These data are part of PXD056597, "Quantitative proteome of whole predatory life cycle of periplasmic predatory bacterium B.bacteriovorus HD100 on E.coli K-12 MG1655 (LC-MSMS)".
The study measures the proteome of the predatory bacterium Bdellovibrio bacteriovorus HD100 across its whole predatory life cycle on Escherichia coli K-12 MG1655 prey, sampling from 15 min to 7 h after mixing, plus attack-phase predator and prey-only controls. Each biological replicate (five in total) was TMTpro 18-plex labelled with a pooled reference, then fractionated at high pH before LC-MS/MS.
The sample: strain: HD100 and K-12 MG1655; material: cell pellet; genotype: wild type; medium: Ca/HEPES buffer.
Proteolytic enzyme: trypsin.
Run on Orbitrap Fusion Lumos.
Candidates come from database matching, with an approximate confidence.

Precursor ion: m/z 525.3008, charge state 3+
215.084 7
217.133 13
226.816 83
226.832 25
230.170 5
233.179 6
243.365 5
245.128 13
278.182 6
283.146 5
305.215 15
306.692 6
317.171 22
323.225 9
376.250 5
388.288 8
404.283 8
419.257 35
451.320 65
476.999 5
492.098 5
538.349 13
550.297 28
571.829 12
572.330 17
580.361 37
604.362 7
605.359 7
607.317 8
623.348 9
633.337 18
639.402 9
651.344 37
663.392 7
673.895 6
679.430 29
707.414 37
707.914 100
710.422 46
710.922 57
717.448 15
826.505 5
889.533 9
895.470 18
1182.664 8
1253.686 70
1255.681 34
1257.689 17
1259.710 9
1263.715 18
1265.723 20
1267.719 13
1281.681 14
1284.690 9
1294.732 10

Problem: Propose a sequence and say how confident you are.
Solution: [+304.2071]-NMTPFVEK[+304.2071] [confident]

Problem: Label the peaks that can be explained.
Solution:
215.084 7 none
217.133 13 none
226.816 83 none
226.832 25 none
230.170 5 none
233.179 6 none
243.365 5 none
245.128 13 none
278.182 6 none
283.146 5 none
305.215 15 whole tag
306.692 6 none
317.171 22 none
323.225 9 none
376.250 5 none
388.288 8 none
404.283 8 none
419.257 35 b1
451.320 65 y1
476.999 5 none
492.098 5 none
538.349 13 none
550.297 28 b2
571.829 12 none
572.330 17 none
580.361 37 y2
604.362 7 none
605.359 7 none
607.317 8 none
623.348 9 a3
633.337 18 b3-H2O
639.402 9 none
651.344 37 b3
663.392 7 none
673.895 6 none
679.430 29 y3
707.414 37 none
707.914 100 none
710.422 46 none
710.922 57 none
717.448 15 none
826.505 5 y4
889.533 9 none
895.470 18 b5
1182.664 8 none
1253.686 70 none
1255.681 34 none
1257.689 17 none
1259.710 9 none
1263.715 18 none
1265.723 20 none
1267.719 13 none
1281.681 14 none
1284.690 9 none
1294.732 10 none

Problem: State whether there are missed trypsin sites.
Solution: Count: 0.

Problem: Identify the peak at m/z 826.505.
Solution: You are looking at y4 at m/z 826.505, which corresponds to the last 4 residues (FVEK), charge 1+.

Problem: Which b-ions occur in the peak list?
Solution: b1, b2, b3 and b5.